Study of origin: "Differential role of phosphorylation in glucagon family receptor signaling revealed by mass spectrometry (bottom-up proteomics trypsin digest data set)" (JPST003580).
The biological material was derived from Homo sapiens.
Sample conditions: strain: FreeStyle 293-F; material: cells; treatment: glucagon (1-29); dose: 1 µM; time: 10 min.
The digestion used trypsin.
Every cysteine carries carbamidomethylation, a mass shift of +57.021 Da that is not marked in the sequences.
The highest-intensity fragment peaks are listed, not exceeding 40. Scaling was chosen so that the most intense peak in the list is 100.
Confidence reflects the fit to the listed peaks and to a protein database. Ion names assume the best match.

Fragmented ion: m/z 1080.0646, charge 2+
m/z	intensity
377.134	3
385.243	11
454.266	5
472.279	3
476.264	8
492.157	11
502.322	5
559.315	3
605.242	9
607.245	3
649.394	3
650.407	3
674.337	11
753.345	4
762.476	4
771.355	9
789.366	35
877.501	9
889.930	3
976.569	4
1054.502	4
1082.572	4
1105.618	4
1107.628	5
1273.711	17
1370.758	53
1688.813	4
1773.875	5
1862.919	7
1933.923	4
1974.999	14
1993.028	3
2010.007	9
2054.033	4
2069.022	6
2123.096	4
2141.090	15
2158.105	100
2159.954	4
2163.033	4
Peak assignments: y4 502.32 | y5 +F 649.39 | y6 +I 762.48 | y7 +D 877.50 | y8 +V 976.57 | y9 +E 1105.62 | y11 +PA 1273.71 | y12 +P 1370.76 | y18 1975.00 | b4 385.24 | b5 +S 472.28 | b6 +S 559.32 | b7 +D 674.34 | b8 +D 789.37 | b11 +PPA 1054.50 | b5-H2O 454.27 | b8-H2O 771.36 | internal SSSD 377.13
Matches:
  ALLSSSDDPPAEVDIFELLK (99%)
Formula: C97H155N21O34
Precursor mass error: +4.7 ppm
Intensity explained: 47%
Bonds covered: 13 of 19
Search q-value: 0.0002
Neutral mass: 2158.115 Da
Residues whose order the peaks leave open: A1-L2, L3-S4, P10-A11, E17-K20